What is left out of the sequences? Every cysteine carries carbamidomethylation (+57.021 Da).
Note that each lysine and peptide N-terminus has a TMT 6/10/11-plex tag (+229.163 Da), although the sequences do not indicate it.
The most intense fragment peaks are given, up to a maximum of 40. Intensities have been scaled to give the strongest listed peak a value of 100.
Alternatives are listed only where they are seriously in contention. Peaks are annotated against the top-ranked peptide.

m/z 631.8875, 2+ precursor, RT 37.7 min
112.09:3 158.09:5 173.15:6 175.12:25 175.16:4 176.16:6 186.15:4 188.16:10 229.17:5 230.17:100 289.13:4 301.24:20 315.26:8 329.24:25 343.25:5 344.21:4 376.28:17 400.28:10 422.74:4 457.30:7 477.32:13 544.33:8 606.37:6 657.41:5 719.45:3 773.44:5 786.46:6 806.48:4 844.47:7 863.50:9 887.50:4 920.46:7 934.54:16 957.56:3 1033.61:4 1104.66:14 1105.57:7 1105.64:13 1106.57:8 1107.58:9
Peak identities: 230.17 -> tag ion, 329.24 -> b1, 301.24 -> a1, 376.28 -> y1, 934.54 -> y7, 477.32 -> y2, 400.28 -> b2, 863.50 -> y6, 544.33 -> b4, 457.30 -> b3, 786.46 -> b6, 606.37 -> y3, 657.41 -> b5, 806.48 -> y5, 887.50 -> b7, 719.45 -> y4
Matches: {"VAGSLETK": 0.99}
Molecular formula: C50[13C]8H101N11[15N]2O17
Calculated monoisotopic mass: 1261.7647 Da
Mass error: -3.4 ppm
Backbone bonds with an ion: 7 of 7
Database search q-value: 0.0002
Protein: Non-selective voltage-gated ion channel VDAC1 (VDAC1, A0A669B5T5)
Protein's organism: Oreochromis niloticus
Measured neutral mass: 1261.760 Da
Stretches of unproven order: none

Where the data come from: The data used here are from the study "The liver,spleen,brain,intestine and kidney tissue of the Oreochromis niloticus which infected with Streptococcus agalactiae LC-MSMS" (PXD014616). Species: Oreochromis niloticus niloticus. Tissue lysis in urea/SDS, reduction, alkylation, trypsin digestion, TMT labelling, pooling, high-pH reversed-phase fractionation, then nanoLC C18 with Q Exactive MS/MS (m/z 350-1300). Sample conditions: fraction: 10. Protein cleavage by trypsin. Peptides were fragmented with HCD and the spectra were recorded on Q Exactive.